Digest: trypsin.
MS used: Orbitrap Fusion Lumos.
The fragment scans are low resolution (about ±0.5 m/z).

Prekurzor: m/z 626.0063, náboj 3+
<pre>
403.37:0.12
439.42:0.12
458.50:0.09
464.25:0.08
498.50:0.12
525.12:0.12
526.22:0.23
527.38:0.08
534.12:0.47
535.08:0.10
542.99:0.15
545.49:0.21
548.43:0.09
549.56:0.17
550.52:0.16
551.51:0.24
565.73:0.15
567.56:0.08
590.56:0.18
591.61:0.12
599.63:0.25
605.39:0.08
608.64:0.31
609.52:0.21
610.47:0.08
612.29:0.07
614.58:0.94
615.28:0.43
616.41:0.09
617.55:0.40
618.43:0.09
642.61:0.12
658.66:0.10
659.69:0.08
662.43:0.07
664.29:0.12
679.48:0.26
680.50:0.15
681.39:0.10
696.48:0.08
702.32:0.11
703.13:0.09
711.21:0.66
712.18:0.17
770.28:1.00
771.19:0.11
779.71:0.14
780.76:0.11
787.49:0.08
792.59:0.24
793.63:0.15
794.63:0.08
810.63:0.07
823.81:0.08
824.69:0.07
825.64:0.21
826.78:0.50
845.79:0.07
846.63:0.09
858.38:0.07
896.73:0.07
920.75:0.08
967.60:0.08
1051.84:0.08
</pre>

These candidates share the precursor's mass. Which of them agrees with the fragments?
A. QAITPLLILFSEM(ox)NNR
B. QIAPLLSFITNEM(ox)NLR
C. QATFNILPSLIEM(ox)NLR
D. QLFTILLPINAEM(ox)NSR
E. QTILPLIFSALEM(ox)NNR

Choice E (QTILPLIFSALEM(ox)NNR). Matched b and y ion counts: 3 for A, 2 for B, 1 for C, 0 for D and 10 for E.

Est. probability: 99%
Marked peaks:
403.37 y3
439.42 b4-NH3
464.25 b8²⁺
534.12 b10-H2O²⁺
542.99 b10²⁺
549.56 y9²⁺
599.63 b11²⁺
664.29 b12²⁺
679.48 y5
680.50 y5 isotope
711.21 y12²⁺
779.71 b7
792.59 y6
793.63 y6 isotope